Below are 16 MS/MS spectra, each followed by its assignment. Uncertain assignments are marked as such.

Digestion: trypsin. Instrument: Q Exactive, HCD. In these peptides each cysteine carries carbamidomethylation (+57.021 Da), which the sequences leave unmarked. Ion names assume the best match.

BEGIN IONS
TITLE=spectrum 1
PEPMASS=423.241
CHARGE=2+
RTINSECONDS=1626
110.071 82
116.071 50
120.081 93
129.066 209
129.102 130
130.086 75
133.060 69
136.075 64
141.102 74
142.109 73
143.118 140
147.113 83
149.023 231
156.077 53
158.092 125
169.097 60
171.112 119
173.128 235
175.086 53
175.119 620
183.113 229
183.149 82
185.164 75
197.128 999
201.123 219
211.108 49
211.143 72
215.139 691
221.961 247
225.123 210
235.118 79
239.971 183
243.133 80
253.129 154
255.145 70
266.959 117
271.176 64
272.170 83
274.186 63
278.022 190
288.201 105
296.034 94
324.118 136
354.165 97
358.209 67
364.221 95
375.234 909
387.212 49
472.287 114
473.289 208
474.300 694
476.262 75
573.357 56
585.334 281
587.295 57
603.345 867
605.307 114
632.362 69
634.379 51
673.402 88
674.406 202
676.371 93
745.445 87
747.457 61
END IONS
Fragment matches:
175.119  y1+
288.201  y2+
375.234  y3+
474.300  y4+
603.345  y5+
243.133  b2+
158.092  y1-NH3+
271.176  y2-NH3+
358.209  y3-NH3+
585.334  y5-H2O+
225.123  b2-H2O+
354.165  b3-H2O+
215.139  a2+
173.128  internal SI-CO
183.113  internal SI-H2O
201.123  internal SI
Proposed sequence: EIEVSIR, 90%
Precursor neutral mass: 844.467 Da

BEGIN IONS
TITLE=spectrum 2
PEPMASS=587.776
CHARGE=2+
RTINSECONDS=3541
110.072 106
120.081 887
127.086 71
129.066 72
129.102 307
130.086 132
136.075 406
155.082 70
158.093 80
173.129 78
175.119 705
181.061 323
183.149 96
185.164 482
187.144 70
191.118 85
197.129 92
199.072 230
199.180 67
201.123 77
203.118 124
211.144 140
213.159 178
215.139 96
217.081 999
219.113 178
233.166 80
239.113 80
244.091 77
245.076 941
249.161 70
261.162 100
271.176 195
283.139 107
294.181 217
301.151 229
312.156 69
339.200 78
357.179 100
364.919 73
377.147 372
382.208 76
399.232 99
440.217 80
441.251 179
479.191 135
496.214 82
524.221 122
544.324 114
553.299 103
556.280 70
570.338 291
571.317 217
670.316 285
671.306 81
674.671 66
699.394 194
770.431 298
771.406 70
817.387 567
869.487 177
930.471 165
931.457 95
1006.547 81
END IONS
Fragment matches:
294.181  y2+
441.251  y3+
556.280  y4+
670.316  y5+
817.387  y6+
930.471  y7+
245.076  b2+
129.102  y1-H2O+
130.086  y1-NH3+
217.081  a2+
377.147  internal FND
120.081  imm(F)
Proposed sequence: DEIFNDFFK, 95%
Precursor neutral mass: 1173.537 Da

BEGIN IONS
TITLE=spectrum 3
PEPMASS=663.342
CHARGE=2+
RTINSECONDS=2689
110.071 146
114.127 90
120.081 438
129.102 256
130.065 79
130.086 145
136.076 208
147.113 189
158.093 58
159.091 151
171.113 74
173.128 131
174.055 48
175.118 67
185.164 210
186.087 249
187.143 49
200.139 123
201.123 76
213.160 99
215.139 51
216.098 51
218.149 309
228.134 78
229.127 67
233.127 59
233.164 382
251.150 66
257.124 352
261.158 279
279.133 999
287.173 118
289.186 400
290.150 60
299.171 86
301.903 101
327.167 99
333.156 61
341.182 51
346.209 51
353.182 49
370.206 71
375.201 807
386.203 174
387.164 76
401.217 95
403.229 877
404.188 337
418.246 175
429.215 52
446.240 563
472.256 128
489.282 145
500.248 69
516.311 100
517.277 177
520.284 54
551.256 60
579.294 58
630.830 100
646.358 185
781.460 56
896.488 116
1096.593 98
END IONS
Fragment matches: none made
Proposed sequence: unassigned
Precursor neutral mass: 1324.669 Da

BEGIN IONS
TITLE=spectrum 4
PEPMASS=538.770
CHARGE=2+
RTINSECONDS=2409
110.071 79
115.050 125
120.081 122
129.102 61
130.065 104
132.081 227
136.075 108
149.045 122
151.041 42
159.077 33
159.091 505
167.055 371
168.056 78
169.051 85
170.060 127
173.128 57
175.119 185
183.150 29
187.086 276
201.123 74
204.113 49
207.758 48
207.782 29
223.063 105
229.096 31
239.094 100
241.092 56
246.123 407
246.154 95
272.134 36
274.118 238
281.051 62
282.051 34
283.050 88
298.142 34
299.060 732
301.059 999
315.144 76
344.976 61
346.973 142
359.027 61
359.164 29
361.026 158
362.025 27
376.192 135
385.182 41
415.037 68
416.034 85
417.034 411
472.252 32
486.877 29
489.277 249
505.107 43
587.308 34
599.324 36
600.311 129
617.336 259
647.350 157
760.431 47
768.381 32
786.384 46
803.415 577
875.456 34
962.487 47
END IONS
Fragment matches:
175.119  y1+
376.192  y3+
489.277  y4+
617.336  y5+
803.415  y6+
274.118  b2+
272.134  y2-NH3+
359.164  y3-NH3+
472.252  y4-NH3+
599.324  y5-H2O+
600.311  y5-NH3+
786.384  y6-NH3+
246.123  a2+
159.091  imm(W)
Proposed sequence: SWWQLSNR, 95%
Precursor neutral mass: 1075.525 Da

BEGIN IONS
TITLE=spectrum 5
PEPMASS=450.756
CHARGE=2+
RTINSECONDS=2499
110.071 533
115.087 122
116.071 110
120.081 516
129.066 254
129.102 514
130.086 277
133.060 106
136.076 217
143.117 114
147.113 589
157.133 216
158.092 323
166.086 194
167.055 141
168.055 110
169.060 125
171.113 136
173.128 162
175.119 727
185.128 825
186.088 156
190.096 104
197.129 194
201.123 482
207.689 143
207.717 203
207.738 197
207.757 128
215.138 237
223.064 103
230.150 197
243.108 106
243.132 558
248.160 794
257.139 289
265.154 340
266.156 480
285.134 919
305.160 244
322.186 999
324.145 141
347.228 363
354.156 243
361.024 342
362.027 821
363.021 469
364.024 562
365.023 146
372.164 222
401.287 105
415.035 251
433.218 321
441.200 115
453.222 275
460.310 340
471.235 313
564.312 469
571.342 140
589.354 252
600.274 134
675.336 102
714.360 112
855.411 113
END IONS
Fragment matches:
147.113  y1+
248.160  y2+
347.228  y3+
460.310  y4+
589.354  y5+
441.200  b4+
129.102  y1-H2O+
130.086  y1-NH3+
230.150  y2-H2O+
571.342  y5-H2O+
Proposed sequence: [-17.0265]-QSLELVTK, 90%
Precursor neutral mass: 899.497 Da

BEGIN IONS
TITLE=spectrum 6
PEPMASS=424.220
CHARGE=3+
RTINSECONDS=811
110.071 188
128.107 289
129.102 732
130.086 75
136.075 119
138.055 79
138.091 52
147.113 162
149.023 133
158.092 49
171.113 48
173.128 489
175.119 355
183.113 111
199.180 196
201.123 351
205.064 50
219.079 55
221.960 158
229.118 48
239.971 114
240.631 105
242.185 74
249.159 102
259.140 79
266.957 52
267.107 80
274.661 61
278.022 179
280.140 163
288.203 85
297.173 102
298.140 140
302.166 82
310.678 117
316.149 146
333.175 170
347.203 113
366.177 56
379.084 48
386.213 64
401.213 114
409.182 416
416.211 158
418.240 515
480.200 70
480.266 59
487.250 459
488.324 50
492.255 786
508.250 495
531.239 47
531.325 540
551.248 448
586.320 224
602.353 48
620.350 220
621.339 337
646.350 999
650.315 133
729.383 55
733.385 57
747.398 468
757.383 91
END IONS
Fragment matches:
147.113  y1+
333.175  y3+
551.248  y5+
650.315  y6+
280.140  b3+
409.182  b4+
508.250  b5+
621.339  b6+
129.102  y1-H2O+
130.086  y1-NH3+
316.149  y3-NH3+
416.211  y4-CH4SO+
586.320  y6-CH4SO+
487.250  y9-H2O++
302.166  b6-H2O++
366.177  internal HEV
110.071  imm(H)
Proposed sequence: AAHEVLVAM[+15.9949]GEK, 95%
Precursor neutral mass: 1269.638 Da

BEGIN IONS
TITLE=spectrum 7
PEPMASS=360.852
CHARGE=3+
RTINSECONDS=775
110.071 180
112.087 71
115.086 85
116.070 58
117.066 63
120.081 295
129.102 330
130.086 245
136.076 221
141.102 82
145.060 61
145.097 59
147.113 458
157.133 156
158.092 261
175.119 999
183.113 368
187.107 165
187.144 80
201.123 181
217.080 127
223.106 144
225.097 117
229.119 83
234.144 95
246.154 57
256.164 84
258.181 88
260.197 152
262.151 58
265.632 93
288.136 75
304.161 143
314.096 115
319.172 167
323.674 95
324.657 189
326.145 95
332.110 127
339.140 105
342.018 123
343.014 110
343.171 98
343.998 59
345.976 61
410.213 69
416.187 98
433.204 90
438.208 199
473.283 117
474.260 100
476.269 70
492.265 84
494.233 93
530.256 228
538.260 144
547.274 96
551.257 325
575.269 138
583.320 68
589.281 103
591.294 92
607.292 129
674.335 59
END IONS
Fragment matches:
175.119  y1+
304.161  y2+
433.204  y3+
530.256  y4+
265.632  y4++
225.097  b2+
339.140  b4+
438.208  b5+
158.092  y1-NH3+
410.213  a5+
110.071  imm(H)
112.087  imm(R-NH3)
Proposed sequence: SHGGVLPEER, 95%
Precursor neutral mass: 1079.534 Da

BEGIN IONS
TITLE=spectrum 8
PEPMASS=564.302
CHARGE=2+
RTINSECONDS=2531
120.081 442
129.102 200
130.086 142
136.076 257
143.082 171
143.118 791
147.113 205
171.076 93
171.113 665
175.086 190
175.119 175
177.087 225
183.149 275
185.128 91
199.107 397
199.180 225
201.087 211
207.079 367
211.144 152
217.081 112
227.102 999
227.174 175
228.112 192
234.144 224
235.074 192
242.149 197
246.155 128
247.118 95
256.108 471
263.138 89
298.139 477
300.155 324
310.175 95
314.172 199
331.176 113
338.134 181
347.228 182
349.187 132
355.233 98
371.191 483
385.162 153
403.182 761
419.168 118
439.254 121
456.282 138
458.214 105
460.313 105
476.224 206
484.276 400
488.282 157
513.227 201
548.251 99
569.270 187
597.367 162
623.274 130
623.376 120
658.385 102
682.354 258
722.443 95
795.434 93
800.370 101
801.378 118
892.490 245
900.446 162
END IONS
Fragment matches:
177.087  y2+
403.182  y4+
171.113  b2+
300.155  b3+
371.191  b4+
484.276  b5+
513.227  y5-H2O+
143.118  a2+
456.282  a5+
298.139  internal PEA
314.172  internal EAL
355.233  internal LLQ
Proposed sequence: AVEALLQPEAS, 90%
Precursor neutral mass: 1126.589 Da

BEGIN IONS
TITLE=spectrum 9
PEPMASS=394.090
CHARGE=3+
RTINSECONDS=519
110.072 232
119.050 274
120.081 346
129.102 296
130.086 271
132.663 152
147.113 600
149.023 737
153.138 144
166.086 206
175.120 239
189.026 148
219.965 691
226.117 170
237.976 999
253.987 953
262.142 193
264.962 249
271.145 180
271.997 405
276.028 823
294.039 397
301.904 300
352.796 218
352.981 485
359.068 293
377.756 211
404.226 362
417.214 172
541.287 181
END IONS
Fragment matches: none made
Proposed sequence: not identified
Precursor neutral mass: 1179.248 Da

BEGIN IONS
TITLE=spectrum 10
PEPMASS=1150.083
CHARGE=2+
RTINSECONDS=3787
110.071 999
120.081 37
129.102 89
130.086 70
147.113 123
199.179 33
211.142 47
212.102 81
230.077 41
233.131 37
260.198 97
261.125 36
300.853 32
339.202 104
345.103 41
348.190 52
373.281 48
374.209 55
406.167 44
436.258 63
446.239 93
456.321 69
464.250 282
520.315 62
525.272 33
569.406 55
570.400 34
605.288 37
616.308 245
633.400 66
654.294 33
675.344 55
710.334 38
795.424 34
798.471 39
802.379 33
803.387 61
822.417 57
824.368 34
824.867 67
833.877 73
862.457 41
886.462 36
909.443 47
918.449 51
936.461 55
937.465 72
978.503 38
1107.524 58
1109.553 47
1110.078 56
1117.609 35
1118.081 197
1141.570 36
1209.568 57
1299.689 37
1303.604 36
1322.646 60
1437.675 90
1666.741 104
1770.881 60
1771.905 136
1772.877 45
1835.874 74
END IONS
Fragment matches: none made
Proposed sequence: not identified
Precursor neutral mass: 2298.151 Da

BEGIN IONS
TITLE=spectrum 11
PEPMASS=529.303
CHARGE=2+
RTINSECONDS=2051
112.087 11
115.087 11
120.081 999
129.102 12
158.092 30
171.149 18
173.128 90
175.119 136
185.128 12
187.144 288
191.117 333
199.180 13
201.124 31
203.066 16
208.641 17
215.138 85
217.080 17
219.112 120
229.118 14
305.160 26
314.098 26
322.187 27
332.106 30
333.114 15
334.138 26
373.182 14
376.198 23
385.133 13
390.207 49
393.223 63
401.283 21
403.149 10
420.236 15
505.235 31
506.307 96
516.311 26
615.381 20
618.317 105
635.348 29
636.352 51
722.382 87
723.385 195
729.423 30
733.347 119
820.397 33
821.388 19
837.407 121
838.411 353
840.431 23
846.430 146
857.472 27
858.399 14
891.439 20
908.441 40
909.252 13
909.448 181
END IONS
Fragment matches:
175.119  y1+
401.283  y3+
516.311  y4+
615.381  y5+
729.423  y6+
857.472  y7+
201.124  b2+
158.092  y1-NH3+
420.236  y7-H2O++
173.128  a2+
112.087  imm(R-NH3)
Proposed sequence: SLQNVDLIR, 90%
Precursor neutral mass: 1056.591 Da

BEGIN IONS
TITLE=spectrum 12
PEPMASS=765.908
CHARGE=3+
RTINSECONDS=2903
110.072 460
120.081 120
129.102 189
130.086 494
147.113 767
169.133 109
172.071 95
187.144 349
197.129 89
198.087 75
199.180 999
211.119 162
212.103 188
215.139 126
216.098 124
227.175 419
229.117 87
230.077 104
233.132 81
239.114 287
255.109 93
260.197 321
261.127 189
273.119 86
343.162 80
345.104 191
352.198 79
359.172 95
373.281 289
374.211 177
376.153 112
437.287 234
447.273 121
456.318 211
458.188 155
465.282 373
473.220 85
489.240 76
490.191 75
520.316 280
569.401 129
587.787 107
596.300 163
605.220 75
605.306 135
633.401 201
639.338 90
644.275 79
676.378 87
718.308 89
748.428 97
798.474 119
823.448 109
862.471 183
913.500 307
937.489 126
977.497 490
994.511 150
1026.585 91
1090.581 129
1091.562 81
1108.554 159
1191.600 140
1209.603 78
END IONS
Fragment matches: none made
Proposed sequence: unassigned
Precursor neutral mass: 2294.702 Da

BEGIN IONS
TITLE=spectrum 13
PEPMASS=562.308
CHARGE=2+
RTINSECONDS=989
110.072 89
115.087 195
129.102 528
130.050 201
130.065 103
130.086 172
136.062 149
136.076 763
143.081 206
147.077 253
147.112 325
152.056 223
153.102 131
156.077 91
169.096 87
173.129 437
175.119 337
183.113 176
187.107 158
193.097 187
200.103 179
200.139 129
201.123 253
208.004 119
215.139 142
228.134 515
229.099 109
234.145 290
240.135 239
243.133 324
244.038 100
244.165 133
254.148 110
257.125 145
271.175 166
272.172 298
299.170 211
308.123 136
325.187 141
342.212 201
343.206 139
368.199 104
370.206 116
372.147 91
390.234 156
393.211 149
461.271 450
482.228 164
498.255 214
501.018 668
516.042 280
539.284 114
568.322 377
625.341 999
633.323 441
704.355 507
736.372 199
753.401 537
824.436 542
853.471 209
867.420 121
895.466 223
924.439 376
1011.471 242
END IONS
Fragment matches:
175.119  y1+
272.172  y2+
343.206  y3+
568.322  y5+
625.341  y6+
753.401  y7+
824.436  y8+
895.466  y9+
228.134  b3+
299.170  b4+
370.206  b5+
736.372  y7-NH3+
200.139  a3+
271.175  a4+
342.212  a5+
257.125  internal AQG
Proposed sequence: GGLAAQGPQAPR picked at isotope +1, 90%
Precursor neutral mass: 1122.601 Da (M+1 peak)

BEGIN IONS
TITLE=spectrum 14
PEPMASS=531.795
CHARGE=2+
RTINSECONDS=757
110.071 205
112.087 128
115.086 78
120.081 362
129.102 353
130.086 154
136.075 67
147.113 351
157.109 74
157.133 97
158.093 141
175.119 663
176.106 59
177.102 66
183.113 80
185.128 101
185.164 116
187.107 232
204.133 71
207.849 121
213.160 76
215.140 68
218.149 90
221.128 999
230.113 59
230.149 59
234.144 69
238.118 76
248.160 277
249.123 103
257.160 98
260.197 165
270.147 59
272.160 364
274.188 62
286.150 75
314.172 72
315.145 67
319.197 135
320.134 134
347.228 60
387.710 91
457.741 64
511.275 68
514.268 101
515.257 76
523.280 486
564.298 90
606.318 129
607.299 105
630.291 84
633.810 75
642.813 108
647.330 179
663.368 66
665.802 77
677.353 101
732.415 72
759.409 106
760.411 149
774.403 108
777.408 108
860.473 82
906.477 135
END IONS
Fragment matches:
175.119  y1+
759.409  y7+
906.477  y8+
647.330  b6+
760.411  b7+
157.109  y1-H2O+
158.093  y1-NH3+
286.150  y2-NH3+
732.415  a7+
523.280  precursor-NH3++
112.087  imm(R-NH3)
120.081  imm(F)
Proposed sequence: RFSAGQIQR, 90%
Precursor neutral mass: 1061.575 Da

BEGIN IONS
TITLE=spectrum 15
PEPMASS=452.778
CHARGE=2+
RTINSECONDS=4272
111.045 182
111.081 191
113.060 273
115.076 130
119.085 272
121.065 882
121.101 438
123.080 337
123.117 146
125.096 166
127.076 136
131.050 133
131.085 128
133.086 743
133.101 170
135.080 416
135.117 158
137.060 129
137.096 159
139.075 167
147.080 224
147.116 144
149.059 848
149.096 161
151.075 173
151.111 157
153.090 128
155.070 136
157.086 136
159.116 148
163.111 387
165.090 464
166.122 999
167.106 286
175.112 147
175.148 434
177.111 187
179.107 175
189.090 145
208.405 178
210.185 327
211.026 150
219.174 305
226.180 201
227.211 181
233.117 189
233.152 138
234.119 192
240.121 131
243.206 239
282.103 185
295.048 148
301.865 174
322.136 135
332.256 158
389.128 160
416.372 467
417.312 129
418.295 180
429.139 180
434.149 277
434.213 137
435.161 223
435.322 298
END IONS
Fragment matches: none made
Proposed sequence: unassigned
Precursor neutral mass: 903.541 Da

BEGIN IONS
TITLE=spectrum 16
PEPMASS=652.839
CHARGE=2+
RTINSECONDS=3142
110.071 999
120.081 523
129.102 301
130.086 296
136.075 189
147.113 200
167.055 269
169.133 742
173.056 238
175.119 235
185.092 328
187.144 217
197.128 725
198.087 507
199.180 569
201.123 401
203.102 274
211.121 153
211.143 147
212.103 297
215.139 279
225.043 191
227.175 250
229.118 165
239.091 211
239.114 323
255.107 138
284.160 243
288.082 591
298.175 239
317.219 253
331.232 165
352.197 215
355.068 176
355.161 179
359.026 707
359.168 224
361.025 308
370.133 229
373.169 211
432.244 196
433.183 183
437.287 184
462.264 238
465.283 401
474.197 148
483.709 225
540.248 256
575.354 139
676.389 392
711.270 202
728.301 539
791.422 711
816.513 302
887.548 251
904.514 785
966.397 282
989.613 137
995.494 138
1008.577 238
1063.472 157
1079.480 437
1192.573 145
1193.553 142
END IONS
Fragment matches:
175.119  y1+
462.264  y4+
575.354  y5+
676.389  y6+
791.422  y7+
904.514  y8+
173.056  b2+
288.082  b3+
Proposed sequence: GDDILDTISLSR, 99%
Precursor neutral mass: 1303.663 Da